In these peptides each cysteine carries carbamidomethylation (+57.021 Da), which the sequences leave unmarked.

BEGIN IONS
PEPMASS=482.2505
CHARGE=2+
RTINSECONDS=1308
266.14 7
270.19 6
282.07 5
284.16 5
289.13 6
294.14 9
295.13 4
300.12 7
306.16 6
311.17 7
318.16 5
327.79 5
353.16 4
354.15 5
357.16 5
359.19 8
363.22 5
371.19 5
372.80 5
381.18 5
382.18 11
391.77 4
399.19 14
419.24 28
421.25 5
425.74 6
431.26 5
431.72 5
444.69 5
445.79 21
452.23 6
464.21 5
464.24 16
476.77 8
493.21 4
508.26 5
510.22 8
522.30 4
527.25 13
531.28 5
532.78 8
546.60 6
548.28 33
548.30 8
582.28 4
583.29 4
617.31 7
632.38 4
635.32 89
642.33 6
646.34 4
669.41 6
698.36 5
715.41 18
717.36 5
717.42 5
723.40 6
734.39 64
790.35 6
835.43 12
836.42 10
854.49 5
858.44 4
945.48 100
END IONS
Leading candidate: QTVSEIMR, probability 99%
Modified residues: none; Cleavages seen: 6 of 7; Organism: Caulobacter vibrioides; Measured neutral mass: 962.486 Da
Interpreted peaks:
* 306.16 = y(2)+
* 419.24 = y(3)+
* 548.28 = y(4)+
* 635.32 = y(5)+
* 318.16 = y(5)++
* 734.39 = y(6)+
* 835.43 = y(7)+
* 289.13 = y(2)-NH3+
* 717.36 = y(6)-NH3+
* 311.17 = b(3)-H2O+
* 399.19 = b(4)-NH3+
* 527.25 = b(5)-H2O+

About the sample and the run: The sample was sourced from Caulobacter vibrioides NA1000. Conditions of this sample: strain: NA1000; medium: PYE. Enzyme used for proteolysis: trypsin. MS instrument: timsTOF Pro.